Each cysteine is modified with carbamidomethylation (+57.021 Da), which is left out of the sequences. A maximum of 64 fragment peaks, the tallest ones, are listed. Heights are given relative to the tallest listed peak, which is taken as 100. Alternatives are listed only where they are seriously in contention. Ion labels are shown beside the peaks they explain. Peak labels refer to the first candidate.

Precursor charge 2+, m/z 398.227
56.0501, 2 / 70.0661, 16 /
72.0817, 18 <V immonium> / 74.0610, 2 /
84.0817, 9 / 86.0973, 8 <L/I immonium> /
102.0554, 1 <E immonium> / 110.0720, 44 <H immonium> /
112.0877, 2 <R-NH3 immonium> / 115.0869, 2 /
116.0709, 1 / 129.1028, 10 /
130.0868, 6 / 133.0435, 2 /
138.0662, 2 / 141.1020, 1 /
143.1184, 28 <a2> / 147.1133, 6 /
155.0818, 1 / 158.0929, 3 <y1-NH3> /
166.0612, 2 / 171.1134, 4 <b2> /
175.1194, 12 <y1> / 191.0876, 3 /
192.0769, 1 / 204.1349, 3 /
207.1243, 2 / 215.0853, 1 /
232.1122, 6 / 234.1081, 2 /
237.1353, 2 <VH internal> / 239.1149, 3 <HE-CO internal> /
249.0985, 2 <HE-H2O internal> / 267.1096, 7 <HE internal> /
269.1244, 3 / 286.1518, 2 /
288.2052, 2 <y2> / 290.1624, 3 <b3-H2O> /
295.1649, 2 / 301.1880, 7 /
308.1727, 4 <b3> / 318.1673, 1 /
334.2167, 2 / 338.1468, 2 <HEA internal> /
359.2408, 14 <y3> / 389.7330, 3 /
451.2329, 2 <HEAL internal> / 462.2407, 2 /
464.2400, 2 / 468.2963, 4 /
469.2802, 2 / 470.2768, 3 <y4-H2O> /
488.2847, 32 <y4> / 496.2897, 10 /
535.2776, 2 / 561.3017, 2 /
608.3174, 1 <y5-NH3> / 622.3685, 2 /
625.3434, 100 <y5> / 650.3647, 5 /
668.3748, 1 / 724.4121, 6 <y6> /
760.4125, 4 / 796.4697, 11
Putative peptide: AVHEALR [99%]
Formula: C34H58N12O10 | Calculated mass: 794.4399 Da | Matched intensity: 68% | Protein: NB-ARC domain protein (SRIMR7_12925, A0ABY3YYC4) | Protein positions: 268-274 | Neutral mass: 794.439 Da | Order not shown by the fragments: none

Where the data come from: organism=Streptomyces rimosus subsp. rimosus. Sample conditions: material: cells. Enzyme: trypsin. MS used: Q Exactive HF. Fragment peaks have been charge-reduced to 1+ wherever their charge could be determined.